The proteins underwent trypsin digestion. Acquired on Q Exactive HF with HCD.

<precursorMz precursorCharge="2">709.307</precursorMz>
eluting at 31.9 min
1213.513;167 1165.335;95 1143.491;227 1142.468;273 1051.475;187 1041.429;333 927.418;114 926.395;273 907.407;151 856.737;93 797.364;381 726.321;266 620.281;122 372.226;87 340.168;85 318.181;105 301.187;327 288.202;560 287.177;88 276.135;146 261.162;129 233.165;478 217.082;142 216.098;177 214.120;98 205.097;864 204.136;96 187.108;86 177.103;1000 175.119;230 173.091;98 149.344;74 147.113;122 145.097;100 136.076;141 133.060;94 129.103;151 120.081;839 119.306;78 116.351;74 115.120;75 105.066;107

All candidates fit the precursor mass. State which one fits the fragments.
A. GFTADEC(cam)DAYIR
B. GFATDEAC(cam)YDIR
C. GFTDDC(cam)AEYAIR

Choose B, GFATDEAC(cam)YDIR.

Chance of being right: 99%
Peak labels: 175.119 -> y_1 | 288.202 -> y_2 | 726.321 -> y_5 | 797.364 -> y_6 | 926.395 -> y_7 | 1041.429 -> y_8 | 1142.468 -> y_9 | 1213.513 -> y_10 | 205.097 -> b_2 | 276.135 -> b_3 | 177.103 -> a_2 | 145.097 -> internal AT-CO | 173.091 -> internal AT | 217.082 -> internal TD | 120.081 -> imm(F) | 136.076 -> imm(Y)